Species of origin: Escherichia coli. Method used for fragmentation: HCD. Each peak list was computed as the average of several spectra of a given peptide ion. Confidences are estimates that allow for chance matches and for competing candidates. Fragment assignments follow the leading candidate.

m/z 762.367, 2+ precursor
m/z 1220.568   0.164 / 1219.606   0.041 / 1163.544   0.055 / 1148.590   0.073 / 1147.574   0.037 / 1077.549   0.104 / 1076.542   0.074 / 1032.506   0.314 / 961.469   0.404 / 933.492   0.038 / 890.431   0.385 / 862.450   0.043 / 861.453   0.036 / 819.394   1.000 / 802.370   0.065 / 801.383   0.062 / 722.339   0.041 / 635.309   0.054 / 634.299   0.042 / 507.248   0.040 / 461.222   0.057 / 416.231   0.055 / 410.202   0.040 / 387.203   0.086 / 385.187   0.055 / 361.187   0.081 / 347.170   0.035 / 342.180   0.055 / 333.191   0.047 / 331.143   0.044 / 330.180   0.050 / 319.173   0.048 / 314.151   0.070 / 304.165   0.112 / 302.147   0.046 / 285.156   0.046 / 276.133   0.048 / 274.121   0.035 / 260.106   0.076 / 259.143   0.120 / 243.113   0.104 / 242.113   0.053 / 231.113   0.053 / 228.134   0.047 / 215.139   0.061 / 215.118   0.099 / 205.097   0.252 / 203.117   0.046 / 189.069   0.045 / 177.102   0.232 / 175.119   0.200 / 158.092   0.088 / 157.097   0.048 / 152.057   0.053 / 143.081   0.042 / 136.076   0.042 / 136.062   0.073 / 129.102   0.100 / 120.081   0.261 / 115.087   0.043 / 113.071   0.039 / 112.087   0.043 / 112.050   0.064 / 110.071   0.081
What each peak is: 819.394 y9 | 961.469 y11 | 890.431 y10 | 1032.506 y12 | 120.081 imm. F | 205.097 b2 | 177.102 a2 | 175.119 y1 | 1220.568 y14 | 304.165 b3 | 129.102 internal VG-CO | 158.092 y1-NH3 | 361.187 b4 | 260.106 internal GMA | 801.383 y9-H2O | 1163.544 y13 | 635.309 y7 | 242.113 internal PSG | 157.097 internal VG | 319.173 y3 | 333.191 a4 | 302.147 y3-NH3 | 189.069 internal GM | 331.143 internal GMAA | 112.087 imm. R-NH3 | 115.087 internal AA-CO | 634.299 b7 | 143.081 internal AA | 722.339 y8 | 410.202 y9++ | 507.248 y5 | 274.121 internal MAA
First choice: GFVGMAAAPSGASTGSR
Confidence: very high
PTMs: none; Chemical formula: C63H102N20O22S; Intensity explained: 70%; Bonds covered: 12 of 16; Protein: Enolase (eno, P0A6P9); Residues: 30-46; Residues whose order the peaks leave open: G1-F2, G11-A12, S13-T14, G15-S16